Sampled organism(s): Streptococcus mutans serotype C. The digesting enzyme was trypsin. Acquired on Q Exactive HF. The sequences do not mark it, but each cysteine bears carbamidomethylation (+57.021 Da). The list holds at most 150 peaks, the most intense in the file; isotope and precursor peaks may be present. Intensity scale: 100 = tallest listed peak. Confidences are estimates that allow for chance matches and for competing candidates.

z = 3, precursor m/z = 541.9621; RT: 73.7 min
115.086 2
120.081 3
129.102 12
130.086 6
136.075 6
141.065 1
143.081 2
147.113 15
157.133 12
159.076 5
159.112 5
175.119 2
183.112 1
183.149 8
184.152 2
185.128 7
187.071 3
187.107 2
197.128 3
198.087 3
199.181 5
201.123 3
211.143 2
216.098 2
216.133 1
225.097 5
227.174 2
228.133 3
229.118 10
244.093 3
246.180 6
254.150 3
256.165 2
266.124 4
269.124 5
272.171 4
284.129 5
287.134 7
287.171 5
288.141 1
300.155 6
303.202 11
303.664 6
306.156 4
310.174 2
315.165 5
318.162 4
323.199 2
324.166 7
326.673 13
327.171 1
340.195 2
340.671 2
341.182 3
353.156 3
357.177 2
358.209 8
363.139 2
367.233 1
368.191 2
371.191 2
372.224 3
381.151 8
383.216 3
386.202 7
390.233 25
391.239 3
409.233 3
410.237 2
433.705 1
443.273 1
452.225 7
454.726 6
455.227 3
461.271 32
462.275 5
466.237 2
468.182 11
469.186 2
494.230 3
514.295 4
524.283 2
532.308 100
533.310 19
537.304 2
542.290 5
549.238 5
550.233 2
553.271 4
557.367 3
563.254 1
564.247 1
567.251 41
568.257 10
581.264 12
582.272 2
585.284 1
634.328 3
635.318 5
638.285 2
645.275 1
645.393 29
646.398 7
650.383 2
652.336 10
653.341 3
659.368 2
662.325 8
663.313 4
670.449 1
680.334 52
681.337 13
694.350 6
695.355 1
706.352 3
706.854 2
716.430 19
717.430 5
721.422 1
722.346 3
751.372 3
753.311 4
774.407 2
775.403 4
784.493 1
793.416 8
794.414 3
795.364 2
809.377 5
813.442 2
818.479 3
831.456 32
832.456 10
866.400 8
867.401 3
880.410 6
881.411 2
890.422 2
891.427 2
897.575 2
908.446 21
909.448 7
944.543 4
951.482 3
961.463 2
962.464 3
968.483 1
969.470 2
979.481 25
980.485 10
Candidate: VSHQDILDAIAASGVK
Chance of being right: 0.99
Precursor error: +1.0 ppm; Matched intensity: 75%; Cleavages seen: 14 of 15; Organism: Streptococcus mutans; Observed mass: 1622.864 Da; Order not fixed by the main ion series: V1-S2
Fragment matches: 115.086 -> internal-AA-CO, 129.102 -> y(1)-H2O, 130.086 -> y(1)-NH3, 141.065 -> internal-AS-H2O, 143.081 -> internal-AA, 147.113 -> y(1), 157.133 -> internal-AI-CO, 159.076 -> internal-AS, 159.112 -> a(2), 185.128 -> internal-AI, 187.071 -> internal-DA, 187.107 -> b(2), 198.087 -> internal-ASG-H2O, 201.123 -> internal-DI-CO, 216.098 -> internal-ASG, 225.097 -> internal-SH, 229.118 -> internal-DI, 244.093 -> internal-QD, 246.180 -> y(2), 256.165 -> internal-AIA, 266.124 -> internal-HQ, 284.129 -> b(5)^2, 287.134 -> internal-AASG, 300.155 -> internal-LDA, 303.202 -> y(3), 306.156 -> b(3)-H2O, 315.165 -> internal-ASGV, 323.199 -> y(7)^2, 324.166 -> b(3), 340.671 -> b(6)^2, 353.156 -> internal-SHQ, 357.177 -> internal-QDI, 371.191 -> internal-DAIA, 372.224 -> y(4)-H2O, 381.151 -> internal-HQD, 390.233 -> y(4), 391.239 -> y(4) 13C, 452.225 -> b(4), 454.726 -> b(8)^2, 455.227 -> b(8)^2 13C, 461.271 -> y(5), 462.275 -> y(5) 13C, 468.182 -> internal-SHQD, 469.186 -> internal-SHQD 13C, 514.295 -> y(6)-H2O, 532.308 -> y(6), 533.310 -> y(6) 13C, 549.238 -> b(5)-H2O, 567.251 -> b(5), 568.257 -> b(5) 13C, 645.393 -> y(7), 646.398 -> y(7) 13C, 652.336 -> b(13)-H2O^2, 662.325 -> b(6)-H2O, 663.313 -> b(6)-NH3, 680.334 -> b(6), 681.337 -> b(6) 13C, 716.430 -> y(8), 717.430 -> y(8) 13C, 775.403 -> b(7)-H2O, 793.416 -> b(7), 794.414 -> b(7) 13C, 813.442 -> y(9)-H2O, 831.456 -> y(9), 832.456 -> y(9) 13C, 891.427 -> b(8)-NH3, 908.446 -> b(8), 909.448 -> b(8) 13C, 944.543 -> y(10), 951.482 -> a(9), 961.463 -> b(9)-H2O, 962.464 -> b(9)-NH3, 979.481 -> b(9), 980.485 -> b(9) 13C
Probable second peptide in the scan: LITAYDQPALGAVYK [z=3] - 227.174 -> b(2), 310.174 -> y(2), 537.304 -> y(5), 650.383 -> y(6), 721.422 -> y(7), 818.479 -> y(8)